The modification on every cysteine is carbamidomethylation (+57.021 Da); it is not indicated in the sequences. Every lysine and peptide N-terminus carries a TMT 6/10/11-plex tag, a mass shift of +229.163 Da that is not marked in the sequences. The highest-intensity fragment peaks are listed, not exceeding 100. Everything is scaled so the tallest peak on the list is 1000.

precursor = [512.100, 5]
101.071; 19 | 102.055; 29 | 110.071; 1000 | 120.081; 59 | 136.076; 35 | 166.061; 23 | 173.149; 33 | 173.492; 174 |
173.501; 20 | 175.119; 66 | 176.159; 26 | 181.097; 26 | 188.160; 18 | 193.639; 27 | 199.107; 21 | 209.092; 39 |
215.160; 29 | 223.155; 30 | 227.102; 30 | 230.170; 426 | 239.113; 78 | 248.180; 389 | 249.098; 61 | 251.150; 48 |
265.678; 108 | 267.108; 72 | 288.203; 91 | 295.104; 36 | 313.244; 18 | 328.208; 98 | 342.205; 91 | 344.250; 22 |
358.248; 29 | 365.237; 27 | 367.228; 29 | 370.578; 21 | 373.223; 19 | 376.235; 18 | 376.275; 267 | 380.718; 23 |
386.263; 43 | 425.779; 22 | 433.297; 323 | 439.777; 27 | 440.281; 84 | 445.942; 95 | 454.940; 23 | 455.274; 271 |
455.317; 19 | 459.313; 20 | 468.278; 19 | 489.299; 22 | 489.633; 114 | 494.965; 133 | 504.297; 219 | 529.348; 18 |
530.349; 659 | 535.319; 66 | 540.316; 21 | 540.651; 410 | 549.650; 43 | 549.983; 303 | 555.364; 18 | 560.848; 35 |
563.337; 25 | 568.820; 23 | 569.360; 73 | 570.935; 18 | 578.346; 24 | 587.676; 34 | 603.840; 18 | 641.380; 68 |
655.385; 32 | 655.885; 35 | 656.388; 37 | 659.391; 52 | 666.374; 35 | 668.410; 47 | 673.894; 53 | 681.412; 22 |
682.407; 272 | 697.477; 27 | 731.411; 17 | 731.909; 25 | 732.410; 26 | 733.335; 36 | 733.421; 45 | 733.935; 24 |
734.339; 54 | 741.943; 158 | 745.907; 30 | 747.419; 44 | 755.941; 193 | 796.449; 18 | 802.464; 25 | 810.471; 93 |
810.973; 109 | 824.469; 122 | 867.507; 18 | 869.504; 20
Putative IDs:
1) RAPEPKPEFHIHEPGK (confidence 0.99)
Modifications: only the fixed ones | Elemental formula: C109[13C]12H189N28[15N]3O29 | Observed mass: 2555.464 Da | Residues the ladder does not order: A2-E4, P5-K6, P7-E8
Marked peaks: 102.055 = imm E; 110.071 = imm H; 120.081 = imm F; 193.639 = b1²⁺; 199.107 = internal PE-CO; 209.092 = internal PE-H2O; 223.155 = internal HI-CO; 227.102 = internal PE; 230.170 = whole tag; 239.113 = internal HE-CO; 249.098 = internal HE-H2O; 251.150 = internal HI; 265.678 = y3²⁺; 267.108 = internal HE; 342.205 = b4²⁺; 376.275 = y1; 433.297 = y2; 440.281 = b2-NH3; 455.274 = y6²⁺; 455.317 = internal PK; 504.297 = b9³⁺; 530.349 = y3; 549.983 = b10³⁺; 560.848 = b6-NH3²⁺; 569.360 = b6²⁺; 587.676 = b11³⁺; 641.380 = y4-H2O; 659.391 = y4; 666.374 = b4-NH3; 673.894 = b8-NH3²⁺; 681.412 = internal PEPK; 682.407 = b8²⁺; 755.941 = b9²⁺; 796.449 = y5; 824.469 = b10²⁺

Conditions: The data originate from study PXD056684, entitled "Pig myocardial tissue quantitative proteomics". The biological source of the sample is Sus scrofa domesticus. The sample: strain: Large White; material: myocardial tissue. For digestion, trypsin was used. Fragmentation by HCD; spectra measured on Orbitrap Fusion.